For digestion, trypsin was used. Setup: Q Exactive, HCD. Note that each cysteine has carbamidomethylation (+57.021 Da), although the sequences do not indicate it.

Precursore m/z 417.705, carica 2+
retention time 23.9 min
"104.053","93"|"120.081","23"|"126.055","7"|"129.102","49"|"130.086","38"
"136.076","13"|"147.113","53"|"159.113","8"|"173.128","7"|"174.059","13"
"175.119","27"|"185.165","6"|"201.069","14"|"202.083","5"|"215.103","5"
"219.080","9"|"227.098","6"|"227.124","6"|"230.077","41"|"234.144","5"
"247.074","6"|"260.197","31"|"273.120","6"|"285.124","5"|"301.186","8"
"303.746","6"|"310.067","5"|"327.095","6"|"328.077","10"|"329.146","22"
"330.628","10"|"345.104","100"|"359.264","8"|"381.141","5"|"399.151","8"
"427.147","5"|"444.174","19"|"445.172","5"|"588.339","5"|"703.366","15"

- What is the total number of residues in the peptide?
  The peptide has 7 residues.

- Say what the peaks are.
  - 147.11: y1
- 260.20: y2
- 359.26: y3
- 588.34: y5
- 703.37: y6
- 247.07: b2
- 129.10: y1-H2O
- 130.09: y1-NH3
- 219.08: a2
- 329.15: internal-NDV
- 345.10: internal-DND
- 444.17: internal-DNDV
- 104.05: immonium M

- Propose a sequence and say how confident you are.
  - MDNDVIK 0.99

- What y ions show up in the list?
  y1, y2, y3, y5 and y6.

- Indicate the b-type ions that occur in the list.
  b2.